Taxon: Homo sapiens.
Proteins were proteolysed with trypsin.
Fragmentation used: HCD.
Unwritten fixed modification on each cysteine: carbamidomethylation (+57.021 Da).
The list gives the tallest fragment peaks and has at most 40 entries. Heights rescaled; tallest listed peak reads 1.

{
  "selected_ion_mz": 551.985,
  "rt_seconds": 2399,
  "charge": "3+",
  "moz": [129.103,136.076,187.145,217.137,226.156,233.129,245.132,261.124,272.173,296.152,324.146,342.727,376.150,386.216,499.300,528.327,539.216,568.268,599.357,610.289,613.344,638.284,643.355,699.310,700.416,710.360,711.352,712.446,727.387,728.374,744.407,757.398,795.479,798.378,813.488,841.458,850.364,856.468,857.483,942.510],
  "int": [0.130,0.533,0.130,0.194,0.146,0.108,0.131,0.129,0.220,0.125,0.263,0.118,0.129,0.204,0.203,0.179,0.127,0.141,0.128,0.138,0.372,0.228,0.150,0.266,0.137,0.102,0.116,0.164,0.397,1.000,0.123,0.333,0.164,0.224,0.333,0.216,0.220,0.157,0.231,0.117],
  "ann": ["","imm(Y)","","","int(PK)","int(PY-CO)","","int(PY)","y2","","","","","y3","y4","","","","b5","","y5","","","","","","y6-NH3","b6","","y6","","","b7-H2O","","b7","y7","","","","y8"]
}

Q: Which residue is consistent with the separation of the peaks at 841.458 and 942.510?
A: The observed gap, 101.052, agrees with the residue mass of threonine (T), 101.048.

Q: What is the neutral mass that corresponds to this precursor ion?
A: 1652.933 Da, from (m/z − 1.00728) × 3.

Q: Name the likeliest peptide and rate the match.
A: LPKPYITIN(deam)NLNPR (0.98)

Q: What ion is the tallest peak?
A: The peak at m/z 728.374 belongs to y6, i.e. the last 6 residues (NNLNPR), charge 1+.